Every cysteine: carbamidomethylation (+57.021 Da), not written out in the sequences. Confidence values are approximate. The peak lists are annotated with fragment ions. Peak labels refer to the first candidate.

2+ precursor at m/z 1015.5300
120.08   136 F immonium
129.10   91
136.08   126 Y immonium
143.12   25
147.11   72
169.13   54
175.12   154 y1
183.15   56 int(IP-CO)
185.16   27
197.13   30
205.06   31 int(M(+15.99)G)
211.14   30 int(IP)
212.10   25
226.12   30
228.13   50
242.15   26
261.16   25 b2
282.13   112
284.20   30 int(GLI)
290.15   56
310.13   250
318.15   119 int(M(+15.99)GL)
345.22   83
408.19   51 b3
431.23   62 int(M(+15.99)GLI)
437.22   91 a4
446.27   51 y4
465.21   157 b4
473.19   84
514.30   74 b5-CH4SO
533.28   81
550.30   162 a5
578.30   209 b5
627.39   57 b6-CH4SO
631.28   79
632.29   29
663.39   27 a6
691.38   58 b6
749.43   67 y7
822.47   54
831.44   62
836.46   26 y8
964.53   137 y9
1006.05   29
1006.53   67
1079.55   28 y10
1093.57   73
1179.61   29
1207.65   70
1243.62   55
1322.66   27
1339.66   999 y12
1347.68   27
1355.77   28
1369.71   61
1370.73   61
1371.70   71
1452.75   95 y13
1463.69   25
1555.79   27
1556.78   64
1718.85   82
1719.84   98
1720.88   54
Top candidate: IFM(+15.99)GLIPYDQSGFVSAIR
Match confidence: probable
Modifications: oxidation on M3
Calculated mass: 2029.0343 Da
Mass error: +5.5 ppm
Order not shown by the fragments: I1-F2, P7-Y8, G12-V14, S15-I17

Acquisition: Species sampled: Homo sapiens. Experimental condition: run type: fraction series; strain: HEK293; material: cells; dose: 250 µg peptide; fraction: 05. The proteins had been digested by trypsin. MS2 fragmentation method: HCD.